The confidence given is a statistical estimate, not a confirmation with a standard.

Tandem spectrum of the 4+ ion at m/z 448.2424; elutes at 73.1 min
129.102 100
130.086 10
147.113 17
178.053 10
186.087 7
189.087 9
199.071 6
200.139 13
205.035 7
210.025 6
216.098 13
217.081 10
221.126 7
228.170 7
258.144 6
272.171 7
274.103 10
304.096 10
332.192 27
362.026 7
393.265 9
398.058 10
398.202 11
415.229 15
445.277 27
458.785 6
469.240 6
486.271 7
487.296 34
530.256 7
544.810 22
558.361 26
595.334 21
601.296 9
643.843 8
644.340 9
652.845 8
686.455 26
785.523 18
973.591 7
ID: AKTNADTDGMVKILGQK
Probability correct: 99%
Could also be: none close
Chemical formula: C75H132N22O26S
Protein's organism: Homo sapiens
Stretches of unproven order: A1-K2, T3-N4, G15-Q16
Peak annotations: y1-H2O at 129.102, y9 2+ at 487.296, y3 at 332.192, y4 at 445.277, y6 at 686.455, y5 at 558.361, y10 2+ at 544.810, y11 2+ at 595.334, y7 at 785.523, y1 at 147.113, b4 at 415.229, b2 at 200.139, internal TN at 216.098, b4-NH3 at 398.202, internal TDG at 274.103, y1-NH3 at 130.086, internal DGM at 304.096, internal DT at 217.081, internal DT-CO at 189.087, y7 2+ at 393.265, y12-H2O 2+ 13C at 644.340, b6 at 601.296, y12 2+ at 652.845, y12-H2O 2+ at 643.843, b5 at 486.271, y9 at 973.591, internal VK at 228.170, internal NA at 186.087, y2-NH3 at 258.144, internal DT-H2O at 199.071, b5-NH3 at 469.240, y8 2+ at 458.785

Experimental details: The study's record names Homo sapiens and Mus musculus. Proteolysis: trypsin. Measurements were performed with Q Exactive as the instrument.